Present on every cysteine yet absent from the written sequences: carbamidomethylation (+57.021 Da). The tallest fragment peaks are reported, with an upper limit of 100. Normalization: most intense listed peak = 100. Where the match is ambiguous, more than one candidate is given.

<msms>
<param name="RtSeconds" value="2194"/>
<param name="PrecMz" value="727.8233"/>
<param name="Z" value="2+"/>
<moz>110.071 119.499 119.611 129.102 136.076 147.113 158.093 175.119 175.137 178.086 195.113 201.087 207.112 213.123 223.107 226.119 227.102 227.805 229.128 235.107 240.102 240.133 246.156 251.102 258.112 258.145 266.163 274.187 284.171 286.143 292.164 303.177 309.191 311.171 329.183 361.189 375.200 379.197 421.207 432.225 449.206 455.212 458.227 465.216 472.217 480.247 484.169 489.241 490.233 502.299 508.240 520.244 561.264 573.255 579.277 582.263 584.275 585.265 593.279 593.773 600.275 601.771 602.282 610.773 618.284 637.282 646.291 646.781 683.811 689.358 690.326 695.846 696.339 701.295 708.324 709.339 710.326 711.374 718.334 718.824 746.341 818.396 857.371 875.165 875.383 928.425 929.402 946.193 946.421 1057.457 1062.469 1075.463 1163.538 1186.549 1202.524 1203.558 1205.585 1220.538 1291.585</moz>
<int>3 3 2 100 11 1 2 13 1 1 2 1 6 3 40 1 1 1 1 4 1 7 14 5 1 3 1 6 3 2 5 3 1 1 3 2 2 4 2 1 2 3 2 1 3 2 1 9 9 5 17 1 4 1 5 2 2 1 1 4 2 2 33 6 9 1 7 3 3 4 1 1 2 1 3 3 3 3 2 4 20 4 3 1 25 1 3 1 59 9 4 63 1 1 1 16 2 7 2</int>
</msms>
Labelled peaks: {"175.12": "y1 +R", "303.18": "y2 +Q", "432.23": "y3 +E", "561.26": "y4 +E", "689.36": "y5 +K", "818.40": "y6 +E", "1062.47": "y8 +DE", "582.26": "y9²⁺ +T", "1220.54": "y10 +G", "610.77": "y10²⁺", "1291.59": "y11 +A", "646.29": "y11²⁺", "235.11": "b2 +YA", "158.09": "y1-NH3", "465.22": "y7-H2O²⁺", "573.26": "y9-H2O²⁺", "1202.52": "y10-H2O", "601.77": "y10-H2O²⁺", "637.28": "y11-H2O²⁺", "207.11": "a2", "718.82": "precursor-H2O²⁺", "136.08": "Y immonium"}
Match: YAGTDEEKEEQR (highly likely, 90%)
Mods: none | Formula: C59H91N17O26 | Precursor error: -0.0 ppm | Cleavages seen: 10 of 11 | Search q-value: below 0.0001 | Taxon: Mus musculus | Neutral mass: 1453.632 Da | Stretches of unproven order: D5-E6
Probably co-isolated: SYKEAEQENEAR, charge 2, m/z 727.33; its peaks: y2 246.16, b2 251.10, y3 375.20, b3 379.20, y4 489.24, b4 508.24, b5 579.28, y5 618.28, b6 708.32, y6 746.34, y7 875.38, y8 946.42, y9 1075.46, y10 1203.56

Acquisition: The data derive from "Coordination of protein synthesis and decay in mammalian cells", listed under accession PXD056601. The sample was prepared from Mus musculus. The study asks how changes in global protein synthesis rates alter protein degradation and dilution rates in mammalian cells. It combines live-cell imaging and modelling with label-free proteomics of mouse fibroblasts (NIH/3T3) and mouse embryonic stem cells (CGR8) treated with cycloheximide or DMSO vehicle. Cleaved with trypsin. Fragmentation was carried out by HCD, with Orbitrap Exploris 480 as the instrument.